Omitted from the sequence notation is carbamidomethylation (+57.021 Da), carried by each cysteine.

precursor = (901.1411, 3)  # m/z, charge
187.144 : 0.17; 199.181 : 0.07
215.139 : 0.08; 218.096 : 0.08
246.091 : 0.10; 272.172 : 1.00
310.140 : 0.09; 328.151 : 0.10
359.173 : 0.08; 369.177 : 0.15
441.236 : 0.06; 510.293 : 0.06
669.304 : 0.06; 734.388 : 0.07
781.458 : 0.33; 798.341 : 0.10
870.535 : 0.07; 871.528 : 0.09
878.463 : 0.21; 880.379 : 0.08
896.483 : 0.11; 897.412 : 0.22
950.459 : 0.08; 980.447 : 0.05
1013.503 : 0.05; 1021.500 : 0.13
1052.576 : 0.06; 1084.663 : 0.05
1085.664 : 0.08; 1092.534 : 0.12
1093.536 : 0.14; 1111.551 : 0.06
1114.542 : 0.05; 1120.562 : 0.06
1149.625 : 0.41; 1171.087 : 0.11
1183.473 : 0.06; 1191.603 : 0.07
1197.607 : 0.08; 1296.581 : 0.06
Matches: not identified

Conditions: Digestion of the proteins employed trypsin.